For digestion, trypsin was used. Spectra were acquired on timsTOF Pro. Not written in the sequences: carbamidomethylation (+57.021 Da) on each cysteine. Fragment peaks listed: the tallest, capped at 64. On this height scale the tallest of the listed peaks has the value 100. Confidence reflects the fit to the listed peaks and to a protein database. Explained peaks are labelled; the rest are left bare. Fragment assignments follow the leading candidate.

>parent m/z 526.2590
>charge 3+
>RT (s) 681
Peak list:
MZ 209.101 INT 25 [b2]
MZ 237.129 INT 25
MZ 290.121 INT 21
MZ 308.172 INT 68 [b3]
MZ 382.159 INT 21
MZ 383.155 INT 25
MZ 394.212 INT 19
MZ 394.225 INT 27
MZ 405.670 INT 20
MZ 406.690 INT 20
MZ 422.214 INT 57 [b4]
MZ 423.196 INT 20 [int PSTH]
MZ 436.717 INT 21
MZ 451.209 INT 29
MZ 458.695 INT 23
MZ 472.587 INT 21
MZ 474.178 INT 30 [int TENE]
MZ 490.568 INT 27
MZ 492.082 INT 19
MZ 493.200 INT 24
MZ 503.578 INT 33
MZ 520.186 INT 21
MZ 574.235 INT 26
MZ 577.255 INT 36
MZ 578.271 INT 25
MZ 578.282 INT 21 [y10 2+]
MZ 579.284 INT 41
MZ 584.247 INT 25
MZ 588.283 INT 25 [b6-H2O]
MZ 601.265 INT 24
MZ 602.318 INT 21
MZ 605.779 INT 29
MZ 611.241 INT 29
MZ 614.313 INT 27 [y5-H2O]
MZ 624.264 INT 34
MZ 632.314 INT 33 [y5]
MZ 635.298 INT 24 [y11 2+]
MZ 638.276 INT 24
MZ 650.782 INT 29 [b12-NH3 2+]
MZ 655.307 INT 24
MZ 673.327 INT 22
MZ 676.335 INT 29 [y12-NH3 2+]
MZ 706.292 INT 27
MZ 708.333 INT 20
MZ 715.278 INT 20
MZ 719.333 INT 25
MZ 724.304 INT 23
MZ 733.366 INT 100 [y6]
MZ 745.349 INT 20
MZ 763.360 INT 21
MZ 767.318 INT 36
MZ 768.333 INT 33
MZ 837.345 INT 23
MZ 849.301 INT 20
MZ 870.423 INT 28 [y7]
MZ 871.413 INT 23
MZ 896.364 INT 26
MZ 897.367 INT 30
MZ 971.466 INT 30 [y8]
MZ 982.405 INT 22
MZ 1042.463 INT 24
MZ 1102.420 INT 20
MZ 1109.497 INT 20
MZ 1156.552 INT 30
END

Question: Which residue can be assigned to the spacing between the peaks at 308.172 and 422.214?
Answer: Spacing 114.042 -> asparagine (N), residue mass 114.043.

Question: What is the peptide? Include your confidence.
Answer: AHVNPSTHTENELK 0.99

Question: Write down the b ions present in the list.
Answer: b2, b3 and b4.

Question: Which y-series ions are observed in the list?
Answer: y5, y6, y7, y8, y10 and y11.

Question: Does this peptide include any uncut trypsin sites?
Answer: Zero.